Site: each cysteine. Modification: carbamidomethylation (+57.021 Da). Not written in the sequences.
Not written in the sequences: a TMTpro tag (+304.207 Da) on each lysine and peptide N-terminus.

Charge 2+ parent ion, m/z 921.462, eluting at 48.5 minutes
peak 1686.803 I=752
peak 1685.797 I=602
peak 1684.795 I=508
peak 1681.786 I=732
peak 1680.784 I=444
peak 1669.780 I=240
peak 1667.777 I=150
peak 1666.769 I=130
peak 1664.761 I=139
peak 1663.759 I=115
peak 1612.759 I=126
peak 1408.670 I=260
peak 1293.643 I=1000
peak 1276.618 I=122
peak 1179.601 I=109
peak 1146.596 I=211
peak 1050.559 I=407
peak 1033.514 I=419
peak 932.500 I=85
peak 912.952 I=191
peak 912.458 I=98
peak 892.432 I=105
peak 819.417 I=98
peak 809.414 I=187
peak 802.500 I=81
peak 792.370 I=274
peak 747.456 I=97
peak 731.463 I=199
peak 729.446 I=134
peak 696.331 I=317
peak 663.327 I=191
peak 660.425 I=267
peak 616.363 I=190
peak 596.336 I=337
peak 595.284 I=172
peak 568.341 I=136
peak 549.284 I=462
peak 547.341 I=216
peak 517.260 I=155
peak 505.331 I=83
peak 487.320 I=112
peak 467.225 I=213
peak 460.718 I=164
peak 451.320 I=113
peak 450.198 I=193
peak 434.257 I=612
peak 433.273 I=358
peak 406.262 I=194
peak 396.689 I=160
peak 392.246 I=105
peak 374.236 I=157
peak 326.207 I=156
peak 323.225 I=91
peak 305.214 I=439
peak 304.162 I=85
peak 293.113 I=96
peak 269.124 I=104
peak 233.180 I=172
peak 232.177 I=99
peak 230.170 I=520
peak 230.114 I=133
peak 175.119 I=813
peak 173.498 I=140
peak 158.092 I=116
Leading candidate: EDNEQLLTQYER (99%)
PTMs: only the fixed ones
Elemental formula: C72[13C]7H125N19[15N]2O29
Calculated mass: 1840.9128 Da
Bonds covered: 10 of 11
From protein: C-Jun-amino-terminal kinase-interacting protein 3 (Mapk8ip3, E9PSK7)
Location: 85-96
Protein's organism: Rattus norvegicus
Order not fixed by the main ion series: Q5-L6
Peak identities: {"158.092": "y1-NH3+", "175.119": "y1+", "230.114": "internal TQ", "293.113": "internal YE", "304.162": "y2+", "305.214": "intact tag", "406.262": "a1+", "434.257": "b1+", "450.198": "y3-NH3+", "467.225": "y3+", "549.284": "b2+", "595.284": "y4+", "663.327": "b3+", "696.331": "y5+", "792.370": "b4+", "809.414": "y6+", "912.458": "p-H2O++", "912.952": "p-NH3++", "1033.514": "b6+", "1050.559": "y8+", "1146.596": "b7+", "1179.601": "y9+", "1276.618": "y10-NH3+", "1293.643": "y10+", "1408.670": "y11+"}

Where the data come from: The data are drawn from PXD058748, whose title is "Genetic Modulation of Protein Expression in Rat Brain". Taxonomy: Rattus norvegicus. Experimental condition: material: whole brain. Protease used: trypsin. Which instrument and fragmentation? Orbitrap Fusion and HCD.